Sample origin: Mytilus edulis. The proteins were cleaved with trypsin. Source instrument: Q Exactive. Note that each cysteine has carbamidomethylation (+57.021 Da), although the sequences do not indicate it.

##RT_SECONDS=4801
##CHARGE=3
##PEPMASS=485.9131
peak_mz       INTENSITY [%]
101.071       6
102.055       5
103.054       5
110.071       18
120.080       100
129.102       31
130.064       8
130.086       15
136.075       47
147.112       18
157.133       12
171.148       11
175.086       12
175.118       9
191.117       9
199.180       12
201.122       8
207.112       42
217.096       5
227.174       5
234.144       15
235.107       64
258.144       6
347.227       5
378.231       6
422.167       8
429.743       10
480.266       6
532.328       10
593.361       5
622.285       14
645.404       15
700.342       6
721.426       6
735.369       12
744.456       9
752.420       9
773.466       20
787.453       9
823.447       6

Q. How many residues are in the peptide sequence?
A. Residues: 12.

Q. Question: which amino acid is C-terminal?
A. That is lysine (K).

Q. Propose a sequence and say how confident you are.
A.
* DFYATHQVFLSK | confident

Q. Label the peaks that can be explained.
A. 120.080 imm(F) | 235.107 a2+ | 136.075 imm(Y) | 129.102 y1-H2O+ | 147.112 y1+ | 110.071 imm(H) | 234.144 y2+ | 130.086 y1-NH3+ | 429.743 y7++ | 201.122 LS internal | 721.426 y6+ | 101.071 imm(Q) | 480.266 y8++ | 347.227 y3+ | 593.361 y5+

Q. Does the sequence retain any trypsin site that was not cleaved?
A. None present.

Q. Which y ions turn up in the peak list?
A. y1, y2, y3, y5, y6, y7 and y8.

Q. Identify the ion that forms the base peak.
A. Identity of m/z 120.080: imm(F) - the immonium ion of phenylalanine.